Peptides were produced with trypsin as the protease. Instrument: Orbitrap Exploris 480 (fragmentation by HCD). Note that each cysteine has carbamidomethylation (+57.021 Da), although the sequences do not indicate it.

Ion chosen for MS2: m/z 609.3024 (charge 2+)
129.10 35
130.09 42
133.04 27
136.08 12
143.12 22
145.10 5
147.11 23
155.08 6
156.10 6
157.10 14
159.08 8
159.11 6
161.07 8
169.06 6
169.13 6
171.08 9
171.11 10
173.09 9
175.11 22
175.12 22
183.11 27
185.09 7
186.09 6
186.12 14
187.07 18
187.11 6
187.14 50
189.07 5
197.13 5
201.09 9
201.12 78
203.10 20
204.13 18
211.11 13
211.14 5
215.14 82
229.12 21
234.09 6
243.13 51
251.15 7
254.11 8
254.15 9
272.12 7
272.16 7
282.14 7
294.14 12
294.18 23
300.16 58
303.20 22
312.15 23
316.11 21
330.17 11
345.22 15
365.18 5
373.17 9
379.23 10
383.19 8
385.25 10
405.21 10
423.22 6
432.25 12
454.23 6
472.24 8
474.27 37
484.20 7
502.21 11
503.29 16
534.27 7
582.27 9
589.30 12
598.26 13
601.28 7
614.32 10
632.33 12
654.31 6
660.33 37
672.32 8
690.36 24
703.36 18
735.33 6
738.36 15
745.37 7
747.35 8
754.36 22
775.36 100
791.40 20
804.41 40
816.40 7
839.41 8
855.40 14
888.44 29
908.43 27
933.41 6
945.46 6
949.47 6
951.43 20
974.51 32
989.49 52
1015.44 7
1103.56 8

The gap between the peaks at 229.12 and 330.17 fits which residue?
The spacing of 101.05 matches threonine (T), whose residue mass is 101.05.

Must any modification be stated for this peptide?
Nope.

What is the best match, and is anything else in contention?
#1 EVTIDADEGIR - firm, 99%

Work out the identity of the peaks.
175.12 -> y(1), 345.22 -> y(3), 474.27 -> y(4), 589.30 -> y(5), 660.33 -> y(6), 775.36 -> y(7), 888.44 -> y(8), 989.49 -> y(9), 229.12 -> b(2), 330.17 -> b(3), 211.11 -> b(2)-H2O, 312.15 -> b(3)-H2O, 201.12 -> a(2), 316.11 -> internal-ADE
Probable second peptide in the scan: IEGITAEAEVGK/2 at m/z 608.82, with 147.11 -> y(1), 204.13 -> y(2), 243.13 -> b(2), 300.16 -> b(3), 303.20 -> y(3), 432.25 -> y(4), 632.33 -> y(6), 703.36 -> y(7), 804.41 -> y(8), 974.51 -> y(10), 1103.56 -> y(11)